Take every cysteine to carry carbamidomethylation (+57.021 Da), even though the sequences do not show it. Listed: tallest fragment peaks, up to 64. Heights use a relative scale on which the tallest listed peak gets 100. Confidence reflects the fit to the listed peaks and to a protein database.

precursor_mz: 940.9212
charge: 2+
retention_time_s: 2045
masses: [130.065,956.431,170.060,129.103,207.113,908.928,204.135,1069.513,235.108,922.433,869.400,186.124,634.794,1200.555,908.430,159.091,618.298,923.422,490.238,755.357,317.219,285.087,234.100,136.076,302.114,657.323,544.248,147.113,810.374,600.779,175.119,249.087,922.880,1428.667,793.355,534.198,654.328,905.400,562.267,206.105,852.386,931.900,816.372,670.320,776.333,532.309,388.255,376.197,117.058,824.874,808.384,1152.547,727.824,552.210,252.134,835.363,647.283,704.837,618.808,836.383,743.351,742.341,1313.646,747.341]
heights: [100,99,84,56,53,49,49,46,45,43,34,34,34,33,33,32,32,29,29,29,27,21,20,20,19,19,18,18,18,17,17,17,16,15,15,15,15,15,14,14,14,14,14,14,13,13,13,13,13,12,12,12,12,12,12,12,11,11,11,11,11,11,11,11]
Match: AYW(diox)DIMISNHQNSNR
Certainty: 90%
PTMs: dioxidation on W3
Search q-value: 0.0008
Protein: Serum amyloid A-4 protein (SAA4, P35542)
Protein's organism: Homo sapiens
Neutral mass: 1879.828 Da
Peak labels: y1 +R 175.119, y3 +SN 376.197, y4 +N 490.238, y5 +Q 618.298, y6 +H 755.357, y7 +N 869.400, y8 +S 956.431, y9 +I 1069.513, y10 +M 1200.555, y10++ 600.779, y11 +I 1313.646, y11++ 657.323, y12 +D 1428.667, y14++ +YW(diox) 905.400, b2 +AY 235.108, a2 207.113, imm Y 136.076, imm W 159.091

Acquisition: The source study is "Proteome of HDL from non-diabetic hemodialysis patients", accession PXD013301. Source species: Homo sapiens. Sample conditions: material: HDL from plasma; clinical group: healthy control (potential kidney donor). Digest: trypsin. What were the spectra measured on? Q Exactive.